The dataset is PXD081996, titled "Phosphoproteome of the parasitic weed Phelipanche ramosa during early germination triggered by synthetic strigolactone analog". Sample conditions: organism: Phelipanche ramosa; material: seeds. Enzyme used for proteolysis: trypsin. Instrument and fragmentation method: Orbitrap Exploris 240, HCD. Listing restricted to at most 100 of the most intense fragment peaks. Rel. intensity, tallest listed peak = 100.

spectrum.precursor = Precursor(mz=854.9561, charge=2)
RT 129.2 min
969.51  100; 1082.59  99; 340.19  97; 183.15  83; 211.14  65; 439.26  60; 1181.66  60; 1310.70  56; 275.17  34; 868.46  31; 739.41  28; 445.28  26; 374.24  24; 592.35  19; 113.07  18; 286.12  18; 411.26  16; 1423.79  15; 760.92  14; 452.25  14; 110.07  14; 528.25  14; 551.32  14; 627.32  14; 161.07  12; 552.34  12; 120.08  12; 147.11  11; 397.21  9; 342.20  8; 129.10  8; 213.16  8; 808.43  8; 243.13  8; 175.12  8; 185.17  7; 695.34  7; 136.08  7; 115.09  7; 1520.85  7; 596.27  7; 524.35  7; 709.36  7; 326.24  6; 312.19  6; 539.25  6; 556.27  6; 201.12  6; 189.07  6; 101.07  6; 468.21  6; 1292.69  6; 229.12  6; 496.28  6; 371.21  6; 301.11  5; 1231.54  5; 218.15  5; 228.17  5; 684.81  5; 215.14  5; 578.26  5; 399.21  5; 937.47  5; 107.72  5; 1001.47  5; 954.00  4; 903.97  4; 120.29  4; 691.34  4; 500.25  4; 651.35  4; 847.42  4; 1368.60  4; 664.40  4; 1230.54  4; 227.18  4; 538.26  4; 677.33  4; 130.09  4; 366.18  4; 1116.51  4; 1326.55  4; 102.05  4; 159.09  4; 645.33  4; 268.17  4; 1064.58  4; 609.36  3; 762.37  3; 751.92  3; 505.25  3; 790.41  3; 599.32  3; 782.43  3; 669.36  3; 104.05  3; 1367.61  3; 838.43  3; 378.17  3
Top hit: GMPLEVITEFFAVGAK - 0.99
Formula: C80H125N17O22S | Theoretical neutral mass: 1707.8906 Da | Explained intensity: 76% | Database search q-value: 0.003 | Stretches of unproven order: G1-M2
Peaks accounted for: E immonium at 102.05 | M immonium at 104.05 | F immonium at 120.08 | y1-H2O at 129.10 | y1-NH3 at 130.09 | y1 at 147.11 | a2 at 161.07 | internal PL-CO at 183.15 | internal VI-CO at 185.17 | b2 at 189.07 | y2-NH3 at 201.12 | internal PL at 211.14 | internal VI at 213.16 | internal IT at 215.14 | y2 at 218.15 | internal EV at 229.12 | internal LE at 243.13 | y3 at 275.17 | b3 at 286.12 | internal PLE at 340.19 | internal LEV at 342.20 | internal FFA at 366.18 | a4 at 371.21 | y4 at 374.24 | internal TEF at 378.17 | b4 at 399.21 | internal PLEV at 439.26 | y5 at 445.28 | a5 at 500.25 | b5 at 528.25 | internal PLEVI at 552.34 | y6 at 592.35 | a6 at 599.32 | b6 at 627.32 | y7 at 739.41 | y14-H2O^2 at 751.92 | y14^2 at 760.92 | y8 at 868.46 | y9 at 969.51 | y10-H2O at 1064.58 | y10 at 1082.59 | y11 at 1181.66 | y12-H2O at 1292.69 | y12 at 1310.70 | y13 at 1423.79 | y14 at 1520.85